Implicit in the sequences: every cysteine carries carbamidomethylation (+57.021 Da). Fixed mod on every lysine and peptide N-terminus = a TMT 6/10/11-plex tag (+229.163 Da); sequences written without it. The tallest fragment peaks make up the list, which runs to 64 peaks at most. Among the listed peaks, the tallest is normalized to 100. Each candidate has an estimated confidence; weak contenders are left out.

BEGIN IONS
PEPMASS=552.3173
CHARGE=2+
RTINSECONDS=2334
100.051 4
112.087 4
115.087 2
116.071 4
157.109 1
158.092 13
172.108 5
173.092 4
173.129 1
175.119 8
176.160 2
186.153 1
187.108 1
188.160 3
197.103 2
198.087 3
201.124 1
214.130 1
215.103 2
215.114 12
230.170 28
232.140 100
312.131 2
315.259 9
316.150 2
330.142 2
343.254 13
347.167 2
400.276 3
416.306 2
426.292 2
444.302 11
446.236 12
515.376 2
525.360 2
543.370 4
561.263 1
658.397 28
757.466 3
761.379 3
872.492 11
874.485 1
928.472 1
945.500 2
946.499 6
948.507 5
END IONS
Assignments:
y1	175.119
y2	232.140
y3	347.167
y4	446.236
y5	561.263
y7	761.379
b1	343.254
b2	444.302
b3	543.370
b4	658.397
b5	757.466
b6	872.492
y1-H2O	157.109
y1-NH3	158.092
y2-H2O	214.130
y2-NH3	215.114
y3-NH3	330.142
b2-H2O	426.292
b3-H2O	525.360
a1	315.259
a2	416.306
a3	515.376
internal-TV-CO	173.129
internal-VD-CO	187.108
internal-TV	201.124
internal-VD	215.103
internal-TVD	316.150
imm R-NH3	112.087
tag ion	230.170
Ranking:
#1 LTVDVDGR, almost certain, 99%
Share of listed intensity explained: 85%
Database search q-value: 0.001
Protein's organism: Mus musculus
Residues whose order the peaks leave open: none

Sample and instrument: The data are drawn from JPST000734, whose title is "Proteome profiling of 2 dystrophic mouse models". The analysed material came from Mus musculus. The proteins had been digested by trypsin. Fragment spectra were generated by HCD and measured on Q Exactive.